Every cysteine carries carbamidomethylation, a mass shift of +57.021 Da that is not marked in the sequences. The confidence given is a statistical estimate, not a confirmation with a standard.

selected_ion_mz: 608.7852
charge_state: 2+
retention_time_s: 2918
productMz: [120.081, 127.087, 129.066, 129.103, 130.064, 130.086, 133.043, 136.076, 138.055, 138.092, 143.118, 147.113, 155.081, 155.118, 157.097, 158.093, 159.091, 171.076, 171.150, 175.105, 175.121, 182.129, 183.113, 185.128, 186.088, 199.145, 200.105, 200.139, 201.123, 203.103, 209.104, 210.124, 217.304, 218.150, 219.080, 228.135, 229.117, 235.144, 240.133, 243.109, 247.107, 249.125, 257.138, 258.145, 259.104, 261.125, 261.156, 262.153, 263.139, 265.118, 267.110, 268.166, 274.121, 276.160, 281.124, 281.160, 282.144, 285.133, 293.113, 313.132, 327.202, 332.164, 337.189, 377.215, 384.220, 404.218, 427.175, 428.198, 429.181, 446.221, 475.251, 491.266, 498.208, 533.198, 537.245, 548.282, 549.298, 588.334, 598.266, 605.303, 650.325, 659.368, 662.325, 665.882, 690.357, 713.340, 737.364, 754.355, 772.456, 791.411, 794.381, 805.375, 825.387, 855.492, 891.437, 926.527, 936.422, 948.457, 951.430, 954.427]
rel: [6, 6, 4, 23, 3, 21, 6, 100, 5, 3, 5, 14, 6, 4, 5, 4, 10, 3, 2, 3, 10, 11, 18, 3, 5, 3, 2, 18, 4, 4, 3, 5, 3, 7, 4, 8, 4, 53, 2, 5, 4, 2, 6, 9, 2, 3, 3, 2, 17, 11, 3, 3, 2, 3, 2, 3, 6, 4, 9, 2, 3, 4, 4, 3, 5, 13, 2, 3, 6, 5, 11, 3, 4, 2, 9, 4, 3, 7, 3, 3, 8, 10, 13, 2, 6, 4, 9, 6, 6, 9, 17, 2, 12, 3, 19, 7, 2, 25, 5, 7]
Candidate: VYEYGGGSWAK
Confidence: 99%
Competing matches: nothing close
Modified residues: none
Monoisotopic mass: 1215.5560 Da
Mass error: -0.2 ppm
Intensity explained: 41%
Source protein: Anaerobic dimethyl sulfoxide reductase chain B (dmsB, B4EZ03)
Position in protein: 38-48
Measured neutral mass: 1215.556 Da
Residues whose order the peaks leave open: V1-Y2, S8-W9
Annotated peaks:
y1 +K 147.113
y2 +A 218.150
y4 +SW 491.266
y5 +G 548.282
y6 +G 605.303
y7 +G 662.325
y8 +Y 825.387
y9 +E 954.427
b2 +VY 263.139
y1-18 129.103
y1-17 130.086
y2-18 200.139
y2-17 201.123
y9-18 936.422
a2 235.144
internal-GGGS 259.104
imm(Y) 136.076
imm(W) 159.091
Looks chimeric with: VGIGPGSICTTR [z=2] - b2 157.097, b4 327.202, y3 377.215, y4 537.245, y5 650.325, y6 737.364, y7 794.381, y8 891.437, y9 948.457

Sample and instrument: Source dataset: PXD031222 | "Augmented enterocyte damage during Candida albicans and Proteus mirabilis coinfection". Organisms in this study: Candida albicans and Proteus mirabilis HI4320. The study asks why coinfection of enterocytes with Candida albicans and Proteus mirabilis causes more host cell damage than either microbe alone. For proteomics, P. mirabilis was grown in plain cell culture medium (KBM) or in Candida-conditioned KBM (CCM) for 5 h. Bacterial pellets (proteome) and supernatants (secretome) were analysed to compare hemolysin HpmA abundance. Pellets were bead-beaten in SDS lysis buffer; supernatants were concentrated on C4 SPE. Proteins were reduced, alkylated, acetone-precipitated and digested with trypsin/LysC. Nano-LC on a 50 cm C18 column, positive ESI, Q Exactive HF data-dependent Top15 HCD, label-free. Recorded for this sample: strain: HI4320; medium: KBM cell culture medium; treatment: none (unconditioned medium); time: 5 h. The peptides result from digestion with trypsin. Recorded on Q Exactive HF.